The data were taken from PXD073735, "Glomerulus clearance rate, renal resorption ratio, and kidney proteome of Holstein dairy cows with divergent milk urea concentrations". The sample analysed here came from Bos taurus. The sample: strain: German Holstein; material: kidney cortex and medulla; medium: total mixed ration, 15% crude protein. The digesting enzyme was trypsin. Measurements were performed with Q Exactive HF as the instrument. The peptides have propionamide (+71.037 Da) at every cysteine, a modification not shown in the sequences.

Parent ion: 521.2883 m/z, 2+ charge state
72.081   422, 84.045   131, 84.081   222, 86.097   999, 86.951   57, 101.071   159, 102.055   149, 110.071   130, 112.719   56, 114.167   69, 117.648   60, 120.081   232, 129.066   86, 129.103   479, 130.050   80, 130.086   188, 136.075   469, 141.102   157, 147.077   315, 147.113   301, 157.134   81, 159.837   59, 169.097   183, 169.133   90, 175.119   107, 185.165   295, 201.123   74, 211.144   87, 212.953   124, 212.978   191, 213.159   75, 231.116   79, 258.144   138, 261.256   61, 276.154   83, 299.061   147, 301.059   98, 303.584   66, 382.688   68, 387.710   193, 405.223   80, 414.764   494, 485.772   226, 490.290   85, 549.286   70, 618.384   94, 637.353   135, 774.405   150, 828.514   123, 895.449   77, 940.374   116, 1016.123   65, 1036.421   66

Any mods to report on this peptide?
No, there is none to report.

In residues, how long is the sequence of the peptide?
9 residues in total.

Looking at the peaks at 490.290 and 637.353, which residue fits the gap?
The distance between the peaks is 147.063, which fits the residue mass of phenylalanine (F), 147.068.

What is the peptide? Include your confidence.
- APVHFTIEK [very strong]

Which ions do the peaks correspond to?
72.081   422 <imm. V>, 84.045   131 <imm. E-H2O>, 84.081   222 <imm. K-NH3>, 86.097   999 <imm. L/I>, 86.951   57 <unknown>, 101.071   159 <unknown>, 102.055   149 <imm. E>, 110.071   130 <imm. H>, 112.719   56 <unknown>, 114.167   69 <unknown>, 117.648   60 <unknown>, 120.081   232 <imm. F>, 129.066   86 <unknown>, 129.103   479 <y1-H2O>, 130.050   80 <unknown>, 130.086   188 <y1-NH3>, 136.075   469 <unknown>, 141.102   157 <a2>, 147.077   315 <unknown>, 147.113   301 <y1>, 157.134   81 <unknown>, 159.837   59 <unknown>, 169.097   183 <b2>, 169.133   90 <unknown>, 175.119   107 <unknown>, 185.165   295 <unknown>, 201.123   74 <unknown>, 211.144   87 <unknown>, 212.953   124 <unknown>, 212.978   191 <unknown>, 213.159   75 <unknown>, 231.116   79 <unknown>, 258.144   138 <y2-H2O>, 261.256   61 <unknown>, 276.154   83 <y2>, 299.061   147 <unknown>, 301.059   98 <unknown>, 303.584   66 <unknown>, 382.688   68 <unknown>, 387.710   193 <y6++>, 405.223   80 <b4>, 414.764   494 <unknown>, 485.772   226 <y8++>, 490.290   85 <y4>, 549.286   70 <unknown>, 618.384   94 <unknown>, 637.353   135 <y5>, 774.405   150 <y6>, 828.514   123 <unknown>, 895.449   77 <unknown>, 940.374   116 <unknown>, 1016.123   65 <unknown>, 1036.421   66 <unknown>

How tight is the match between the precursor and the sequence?
-3.3 ppm, based on a calculated m/z of 521.2900.

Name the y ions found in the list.
y1, y2, y4, y5, y6 and y8.